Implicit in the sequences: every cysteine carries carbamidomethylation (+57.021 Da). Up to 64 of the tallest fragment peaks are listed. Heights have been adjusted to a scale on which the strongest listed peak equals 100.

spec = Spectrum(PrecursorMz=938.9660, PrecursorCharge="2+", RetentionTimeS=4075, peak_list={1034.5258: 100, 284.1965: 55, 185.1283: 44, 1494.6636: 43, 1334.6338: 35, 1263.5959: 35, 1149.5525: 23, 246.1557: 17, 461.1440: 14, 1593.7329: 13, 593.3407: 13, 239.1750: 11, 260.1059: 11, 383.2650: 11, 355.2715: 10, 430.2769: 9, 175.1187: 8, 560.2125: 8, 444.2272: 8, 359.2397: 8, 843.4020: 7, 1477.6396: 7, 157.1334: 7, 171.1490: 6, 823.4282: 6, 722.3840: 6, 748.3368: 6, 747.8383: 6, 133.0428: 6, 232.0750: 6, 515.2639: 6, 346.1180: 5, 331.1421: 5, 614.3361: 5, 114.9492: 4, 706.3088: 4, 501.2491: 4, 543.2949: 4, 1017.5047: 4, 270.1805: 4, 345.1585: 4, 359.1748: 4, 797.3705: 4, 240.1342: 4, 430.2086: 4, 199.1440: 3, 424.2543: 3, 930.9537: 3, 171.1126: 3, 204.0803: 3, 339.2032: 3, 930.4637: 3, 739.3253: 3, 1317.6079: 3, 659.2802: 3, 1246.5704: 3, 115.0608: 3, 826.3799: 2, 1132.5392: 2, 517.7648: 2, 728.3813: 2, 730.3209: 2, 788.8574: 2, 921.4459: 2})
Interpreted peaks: 175.12 -> y1, 246.16 -> y2, 359.24 -> y3, 430.28 -> y4, 593.34 -> y5, 722.38 -> y6, 823.43 -> y7, 1034.53 -> y9, 517.76 -> y9(2+), 1149.55 -> y10, 1263.60 -> y11, 1334.63 -> y12, 1494.66 -> y13, 747.84 -> y13(2+), 1593.73 -> y14, 797.37 -> y14(2+), 185.13 -> b2, 284.20 -> b3, 383.27 -> b4, 543.29 -> b5, 614.34 -> b6, 728.38 -> b7, 843.40 -> b8, 1017.50 -> y9-NH3, 1246.57 -> y11-NH3, 1317.61 -> y12-NH3, 1477.64 -> y13-NH3, 739.33 -> y13-NH3(2+), 788.86 -> y14-NH3(2+), 826.38 -> b8-NH3, 157.13 -> a2, 355.27 -> a4, 171.11 -> internal AV, 171.15 -> internal VV-CO, 199.14 -> internal VV, 204.08 -> internal CA-CO, 232.08 -> internal CA, 260.11 -> internal VC, 270.18 -> internal AVV, 331.14 -> internal VCA, 346.12 -> internal CAN, 359.17 -> internal VVC, 430.21 -> internal AVVC, 461.14 -> internal CAND, 133.04 -> imm C(cam), 748.34 -> y13(2+) isotope
Peptide: IAVVCANDPNTEYAIAR
Estimated probability: 99%
Also possible: none
Modifications: only the fixed ones
Elemental formula: C80H129N23O27S
Share of listed intensity explained: 88%
Cleavages seen: 14 of 16
Observed mass: 1875.917 Da
Order not fixed by the main ion series: I1-A2, P9-N10

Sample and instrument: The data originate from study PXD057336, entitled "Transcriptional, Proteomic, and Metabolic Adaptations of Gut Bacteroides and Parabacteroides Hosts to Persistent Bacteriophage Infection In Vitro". Protease: trypsin. Instrument and fragmentation method: Orbitrap Exploris 480, HCD.